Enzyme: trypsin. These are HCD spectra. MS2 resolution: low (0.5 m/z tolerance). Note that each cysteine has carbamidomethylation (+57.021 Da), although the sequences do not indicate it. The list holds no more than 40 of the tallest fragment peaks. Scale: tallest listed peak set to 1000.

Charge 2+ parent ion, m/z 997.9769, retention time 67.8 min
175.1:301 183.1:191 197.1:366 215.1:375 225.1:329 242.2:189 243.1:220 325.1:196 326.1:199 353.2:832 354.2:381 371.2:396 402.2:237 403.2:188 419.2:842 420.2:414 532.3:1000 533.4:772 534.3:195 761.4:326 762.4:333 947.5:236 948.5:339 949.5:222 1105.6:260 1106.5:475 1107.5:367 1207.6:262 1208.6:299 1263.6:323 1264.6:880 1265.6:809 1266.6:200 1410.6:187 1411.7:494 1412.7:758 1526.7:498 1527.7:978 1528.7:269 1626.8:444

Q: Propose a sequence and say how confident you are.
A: {"ELQVDFGTGTGEGGDIPFR": "99%"}

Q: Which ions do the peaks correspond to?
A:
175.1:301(y1) 183.1:191(none) 197.1:366(none) 215.1:375(a2) 225.1:329(b2-H2O) 242.2:189(none) 243.1:220(b2) 325.1:196(none) 326.1:199(none) 353.2:832(b3-H2O) 354.2:381(none) 371.2:396(b3) 402.2:237(y3-NH3) 403.2:188(none) 419.2:842(y3) 420.2:414(none) 532.3:1000(y4) 533.4:772(none) 534.3:195(none) 761.4:326(y7) 762.4:333(none) 947.5:236(y9 or b9) 948.5:339(none) 949.5:222(none) 1105.6:260(y11 or b11) 1106.5:475(none) 1107.5:367(none) 1207.6:262(none) 1208.6:299(none) 1263.6:323(y13) 1264.6:880(none) 1265.6:809(none) 1266.6:200(none) 1410.6:187(y14) 1411.7:494(none) 1412.7:758(none) 1526.7:498(none) 1527.7:978(none) 1528.7:269(none) 1626.8:444(none)

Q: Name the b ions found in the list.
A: b2 and b3.

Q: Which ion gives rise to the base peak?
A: What appears at m/z 532.3 is y4, namely the last 4 residues (IPFR), charge 1+.

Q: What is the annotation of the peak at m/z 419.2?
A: m/z: 419.2 | Ion: y3 | Description: the last 3 residues (PFR), charge 1+